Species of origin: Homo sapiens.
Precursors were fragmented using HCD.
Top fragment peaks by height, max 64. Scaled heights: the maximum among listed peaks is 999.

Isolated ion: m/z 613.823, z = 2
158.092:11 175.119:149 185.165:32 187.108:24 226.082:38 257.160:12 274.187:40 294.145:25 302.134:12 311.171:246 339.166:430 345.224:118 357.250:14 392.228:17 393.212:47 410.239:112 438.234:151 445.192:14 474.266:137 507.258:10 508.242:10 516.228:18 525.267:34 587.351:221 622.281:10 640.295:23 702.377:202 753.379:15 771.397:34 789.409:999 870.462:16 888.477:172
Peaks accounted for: 789.409 [y7], 339.166 [b3], 311.171 [a3], 587.351 [y5], 702.377 [y6], 888.477 [y8], 438.234 [b4], 175.119 [y1], 474.266 [y4], 345.224 [y3], 410.239 [a4], 274.187 [y2], 226.082 [b2], 771.397 [y7-H2O], 525.267 [b5], 187.108 [int VS], 640.295 [b6], 870.462 [y8-H2O], 753.379 [b7], 445.192 [int SDIE], 302.134 [int VSD], 257.160 [y2-NH3], 158.092 [y1-NH3], 622.281 [b6-H2O], 507.258 [b5-H2O], 508.242 [b5-NH3]
First choice: (-17.03)-QNLVSDIEAVR
Probability: 0.99
Modified residues: cyclisation to pyroglutamate on the N-terminus
Chemical formula: C52H87N15O19
Intensity explained: 96%
Cleavages seen: 9 of 10
Precursor neutral mass: 1225.631 Da